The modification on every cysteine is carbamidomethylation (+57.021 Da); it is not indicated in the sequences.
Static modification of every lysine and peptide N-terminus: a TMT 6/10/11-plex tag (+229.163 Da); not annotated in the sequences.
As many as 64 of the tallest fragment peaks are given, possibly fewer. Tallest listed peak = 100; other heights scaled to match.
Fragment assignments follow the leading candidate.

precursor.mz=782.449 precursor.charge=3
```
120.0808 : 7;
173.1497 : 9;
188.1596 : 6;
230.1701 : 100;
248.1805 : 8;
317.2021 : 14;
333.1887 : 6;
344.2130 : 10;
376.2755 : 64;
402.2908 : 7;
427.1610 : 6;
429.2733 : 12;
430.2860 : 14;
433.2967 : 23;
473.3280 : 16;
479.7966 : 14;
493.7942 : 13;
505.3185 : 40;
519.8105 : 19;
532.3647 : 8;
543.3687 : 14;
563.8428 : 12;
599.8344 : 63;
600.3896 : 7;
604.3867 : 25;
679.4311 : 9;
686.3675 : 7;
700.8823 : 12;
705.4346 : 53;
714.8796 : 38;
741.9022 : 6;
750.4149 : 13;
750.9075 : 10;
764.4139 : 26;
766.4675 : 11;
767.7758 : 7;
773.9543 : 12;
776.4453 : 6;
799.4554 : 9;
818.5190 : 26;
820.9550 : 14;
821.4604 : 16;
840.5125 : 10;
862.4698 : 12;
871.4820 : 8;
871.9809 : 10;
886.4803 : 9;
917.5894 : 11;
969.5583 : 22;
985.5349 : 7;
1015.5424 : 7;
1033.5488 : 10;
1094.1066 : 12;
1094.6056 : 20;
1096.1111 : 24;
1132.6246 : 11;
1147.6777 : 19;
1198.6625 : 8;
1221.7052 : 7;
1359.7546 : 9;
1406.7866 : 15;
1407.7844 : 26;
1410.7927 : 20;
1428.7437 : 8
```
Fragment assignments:
intact tag 230.17
b1 317.20
y4-H2O^2+ 344.21
y1 376.28
a2 402.29
b6^2+ 429.27
b2 430.29
b7^2+ 493.79
y2 505.32
b3 543.37
b9^2+ 599.83
b4 600.39
y3 604.39
y4 705.43
b11^2+ 714.88
b12^2+ 764.41
p-H2O^3+ 776.45
y5 818.52
b13^2+ 820.96
b13^2+ 13C 821.46
b6-NH3 840.51
b14-H2O^2+ 862.47
b14^2+ 871.48
b14^2+ 13C 871.98
y6 917.59
b7-NH3 969.56
b16^2+ 985.53
y8 1147.68
b9 1198.66
y10 1359.75
b11 1428.74
Leading candidate: SLLGTREPDTEVITVEK
Chance of being right: 99%
Chemical formula: C97[13C]8H179N23[15N]2O34
Share of listed intensity explained: 64%
Bonds covered: 13 of 16
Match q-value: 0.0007
Protein's organism: Homo sapiens
Cleavage: one end was not made by the enzyme

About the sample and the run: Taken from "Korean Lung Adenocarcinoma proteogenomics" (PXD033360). This one is from Homo sapiens. Proteins were cut into peptides with trypsin. The spectra come from Q Exactive, and fragmentation was by HCD.